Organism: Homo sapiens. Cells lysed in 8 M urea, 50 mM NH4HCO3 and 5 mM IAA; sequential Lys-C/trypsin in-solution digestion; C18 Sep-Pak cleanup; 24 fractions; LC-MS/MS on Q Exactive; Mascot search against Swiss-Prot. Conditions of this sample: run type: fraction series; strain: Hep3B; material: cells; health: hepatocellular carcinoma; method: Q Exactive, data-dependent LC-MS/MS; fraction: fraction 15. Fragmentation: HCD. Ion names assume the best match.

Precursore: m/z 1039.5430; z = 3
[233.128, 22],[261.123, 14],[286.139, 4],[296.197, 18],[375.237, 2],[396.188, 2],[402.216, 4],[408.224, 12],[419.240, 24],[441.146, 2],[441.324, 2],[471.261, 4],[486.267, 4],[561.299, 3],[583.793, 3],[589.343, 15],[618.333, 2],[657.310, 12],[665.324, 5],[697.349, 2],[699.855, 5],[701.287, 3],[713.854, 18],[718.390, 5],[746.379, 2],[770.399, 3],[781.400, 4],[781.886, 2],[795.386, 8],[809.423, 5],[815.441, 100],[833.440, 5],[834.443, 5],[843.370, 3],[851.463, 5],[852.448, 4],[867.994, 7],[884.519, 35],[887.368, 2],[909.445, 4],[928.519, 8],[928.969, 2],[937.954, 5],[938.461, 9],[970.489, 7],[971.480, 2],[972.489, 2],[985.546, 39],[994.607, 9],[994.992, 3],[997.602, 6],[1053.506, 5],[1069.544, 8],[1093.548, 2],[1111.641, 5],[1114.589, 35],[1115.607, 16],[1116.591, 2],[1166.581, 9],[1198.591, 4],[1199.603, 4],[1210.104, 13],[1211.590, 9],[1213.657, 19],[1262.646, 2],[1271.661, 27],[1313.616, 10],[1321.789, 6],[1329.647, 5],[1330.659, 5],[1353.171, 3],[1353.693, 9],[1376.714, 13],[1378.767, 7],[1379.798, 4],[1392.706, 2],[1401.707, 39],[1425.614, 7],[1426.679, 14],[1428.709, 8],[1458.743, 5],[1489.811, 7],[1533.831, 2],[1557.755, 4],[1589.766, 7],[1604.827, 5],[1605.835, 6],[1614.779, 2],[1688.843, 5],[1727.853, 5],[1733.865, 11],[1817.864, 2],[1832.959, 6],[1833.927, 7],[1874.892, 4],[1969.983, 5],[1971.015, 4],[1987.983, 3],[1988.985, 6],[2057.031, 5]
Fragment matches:
419.240 → y3 +PFR
589.343 → y5 +GI
718.390 → y6 +E
815.441 → y7 +P
408.224 → y7++
928.519 → y8 +L
985.546 → y9 +G
1114.589 → y10 +E
1213.657 → y11 +V
1376.714 → y12 +Y
1489.811 → y13 +L
1604.827 → y14 +D
1733.865 → y15 +E
1832.959 → y16 +V
1969.983 → y17 +H
2057.031 → y18 +S
1166.581 → y20++ +FQ
1271.661 → y22++ +PL
1353.171 → y23++ +Y
1401.707 → y24++ +P
1199.603 → b21++
402.216 → y3-NH3
1262.646 → y22-H2O++
1392.706 → y24-H2O++
296.197 → b3-H2O
233.128 → PY-CO internal
261.123 → PY internal
286.139 → VEG internal
471.261 → IPYP internal
486.267 → PLFQ internal
1605.835 → y14 isotope
Best hit: VTIPYPLFQSHVEDLYVEGLPEGIPFR picked at isotope +1 (prob. 0.90)
PTMs: none; Elemental formula: C148H219N33O41; From protein: General transcription factor II-I (GTF2I, P78347); Organism: Homo sapiens